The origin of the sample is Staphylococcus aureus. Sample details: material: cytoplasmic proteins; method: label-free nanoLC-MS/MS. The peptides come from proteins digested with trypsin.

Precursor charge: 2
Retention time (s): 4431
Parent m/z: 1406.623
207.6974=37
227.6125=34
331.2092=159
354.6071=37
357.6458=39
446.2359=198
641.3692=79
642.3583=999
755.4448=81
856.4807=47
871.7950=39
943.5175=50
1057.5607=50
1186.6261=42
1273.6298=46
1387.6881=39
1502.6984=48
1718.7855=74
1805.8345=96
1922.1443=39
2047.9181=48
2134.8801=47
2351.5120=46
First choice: STSVDTSSNQSSEDNSENSTIPVN(deam)GVR, 99%
Calculated mass: 2811.2278 Da | Cleavages seen: 14 of 26 | Neutral mass: 2811.231 Da | Residues the ladder does not order: S1-S8, N9-Q10, S12-E13, P22-V23, G25-R27
Ions assigned: 331.2092 -> y3+; 446.2359 -> y4+; 642.3583 -> y6+; 755.4448 -> y7+; 856.4807 -> y8+; 943.5175 -> y9+; 1057.5607 -> y10+; 1186.6261 -> y11+; 1273.6298 -> y12+; 1387.6881 -> y13+; 1502.6984 -> y14+; 1718.7855 -> y16+; 1805.8345 -> y17+; 2047.9181 -> y19+